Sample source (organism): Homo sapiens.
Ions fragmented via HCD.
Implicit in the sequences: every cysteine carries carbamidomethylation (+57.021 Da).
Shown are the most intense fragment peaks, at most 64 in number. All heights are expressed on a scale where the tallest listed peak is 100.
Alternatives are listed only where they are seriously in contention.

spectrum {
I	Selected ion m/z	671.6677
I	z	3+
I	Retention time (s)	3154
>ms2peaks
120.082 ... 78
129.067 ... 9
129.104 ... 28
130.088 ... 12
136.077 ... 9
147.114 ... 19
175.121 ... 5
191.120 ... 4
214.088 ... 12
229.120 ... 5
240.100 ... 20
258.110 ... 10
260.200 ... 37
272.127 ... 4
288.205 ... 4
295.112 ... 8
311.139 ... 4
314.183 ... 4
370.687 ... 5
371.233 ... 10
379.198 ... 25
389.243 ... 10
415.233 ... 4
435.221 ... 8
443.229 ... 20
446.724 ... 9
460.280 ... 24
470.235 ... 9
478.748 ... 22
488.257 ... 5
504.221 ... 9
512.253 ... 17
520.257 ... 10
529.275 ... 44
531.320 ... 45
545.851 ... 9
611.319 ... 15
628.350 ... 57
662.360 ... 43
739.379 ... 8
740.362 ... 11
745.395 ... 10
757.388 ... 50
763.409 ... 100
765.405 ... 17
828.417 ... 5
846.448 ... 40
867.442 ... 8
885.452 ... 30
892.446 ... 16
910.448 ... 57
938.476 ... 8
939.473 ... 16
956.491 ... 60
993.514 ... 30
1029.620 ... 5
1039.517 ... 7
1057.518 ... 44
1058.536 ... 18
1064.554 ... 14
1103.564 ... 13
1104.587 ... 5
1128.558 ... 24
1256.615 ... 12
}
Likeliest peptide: KNATNVEQAFM(+15.99)TMAAEIK (confidence 99%)
Molecular formula: C85H141N23O29S2
Matched intensity: 90%
Bond coverage: 15 of 17
Precursor neutral mass: 2011.981 Da
Order taken from the database: K1-A3
Interpreted peaks:
imm(F) 120.082
y1-H2O 129.104
y1-NH3 130.088
y1 147.114
internal VE 229.120
internal EQ-H2O 240.100
internal EQ 258.110
y2 260.200
internal AAE 272.127
internal FM(+15.99) 295.112
b3 314.183
b7-NH3^2+ 370.687
y3-H2O 371.233
b7^2+ 379.198
y3 389.243
b4 415.233
b8^2+ 443.229
y8-H2O^2+ 446.724
y4 460.280
b9-NH3^2+ 470.235
b9^2+ 478.748
b5-NH3 512.253
y9-H2O^2+ 520.257
b5 529.275
y5 531.320
b6-NH3 611.319
b6 628.350
y6 662.360
b7-H2O 739.379
b7-NH3 740.362
y7-H2O 745.395
b7 757.388
y7 763.409
y8-CH4SO 846.448
b8-H2O 867.442
b8 885.452
y8-H2O 892.446
y8 910.448
b9-H2O 938.476
b9-NH3 939.473
b9 956.491
y9-CH4SO 993.514
y9-H2O 1039.517
y9 1057.518
y10-CH4SO 1064.554
b10 1103.564
y10 1128.558
y11 1256.615